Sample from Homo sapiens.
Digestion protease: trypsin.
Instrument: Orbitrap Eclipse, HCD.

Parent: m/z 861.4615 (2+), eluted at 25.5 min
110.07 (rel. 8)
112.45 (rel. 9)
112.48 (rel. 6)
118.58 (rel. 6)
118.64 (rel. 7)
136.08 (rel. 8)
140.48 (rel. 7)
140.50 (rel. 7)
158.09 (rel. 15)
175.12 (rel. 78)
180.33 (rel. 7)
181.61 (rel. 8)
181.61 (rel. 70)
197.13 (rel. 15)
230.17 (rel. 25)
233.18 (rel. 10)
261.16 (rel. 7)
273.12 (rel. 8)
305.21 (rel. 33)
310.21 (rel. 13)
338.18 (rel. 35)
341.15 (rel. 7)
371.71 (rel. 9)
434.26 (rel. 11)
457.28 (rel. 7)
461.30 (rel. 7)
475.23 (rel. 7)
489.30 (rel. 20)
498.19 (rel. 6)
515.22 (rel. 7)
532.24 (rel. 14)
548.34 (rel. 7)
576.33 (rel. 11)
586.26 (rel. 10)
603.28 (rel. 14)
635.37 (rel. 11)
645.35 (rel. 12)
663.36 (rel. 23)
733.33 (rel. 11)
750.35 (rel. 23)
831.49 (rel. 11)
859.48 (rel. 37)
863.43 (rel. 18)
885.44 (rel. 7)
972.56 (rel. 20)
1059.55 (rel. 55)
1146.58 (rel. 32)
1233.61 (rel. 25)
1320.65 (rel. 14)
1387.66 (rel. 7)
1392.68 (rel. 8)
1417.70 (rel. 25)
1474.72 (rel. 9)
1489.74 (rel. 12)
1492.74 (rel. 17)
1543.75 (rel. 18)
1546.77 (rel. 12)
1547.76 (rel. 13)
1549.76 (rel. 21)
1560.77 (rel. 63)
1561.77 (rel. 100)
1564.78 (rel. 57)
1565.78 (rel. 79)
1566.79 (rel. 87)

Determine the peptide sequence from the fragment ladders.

At charge 2+, a precursor m/z of 861.4615 gives a neutral mass of 1720.908 Da.

y series, C-terminal residue first, counted from water plus a proton (19.018):
y1 175.12: +156.10 = R
y ion 475.23: +300.11 = a mass that would fit H + Y, or N + W
y ion 532.24: +57.01 = G
y ion 603.28: +71.04 = A
y ion 750.35: +147.07 = F
y ion 863.43: +113.08 = L/I
y ion 1059.55: +196.12 = a mass that would fit P + V
y ion 1146.58: +87.03 = S
y ion 1233.61: +87.03 = S
y ion 1320.65: +87.04 = S
MH+ - last y ion: 401.27 = P with the terminal +304.21

b series, read from the N-terminus, beginning at a proton (1.007):
b2 489.30: +488.29 = a mass that would fit P + S, after taking off the terminal +304.21
b3 576.33: +87.03 = S
b4 663.36: +87.03 = S
b6 859.48: +196.12 = a mass that would fit P + V
b7 972.56: +113.08 = L/I

Result: [TMTpro]-PSSS(196.12 Da)LFAG(300.11 Da)R, incomplete where a mass is shown. L = Leu or Ile.

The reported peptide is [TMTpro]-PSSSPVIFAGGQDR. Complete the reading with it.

PV weighs 196.121, for the gap of 196.12.
GQD weighs 300.107, for the gap of 300.11.
Total: 1720.907 Da calculated, 1720.908 Da from the precursor.

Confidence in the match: very strong, 99%
Labelled peaks:
158.09	y1-NH3
175.12	y1
273.12	y2-NH3
305.21	whole tag
310.21	int PVI
457.28	int PVIF
461.30	a2
475.23	y4
489.30	b2
515.22	y5-NH3
532.24	y5
548.34	a3
576.33	b3
586.26	y6-NH3
603.28	y6
635.37	a4
645.35	b4-H2O
663.36	b4
733.33	y7-NH3
750.35	y7
831.49	a6
859.48	b6
863.43	y8
972.56	b7
1059.55	y10
1146.58	y11
1233.61	y12
1320.65	y13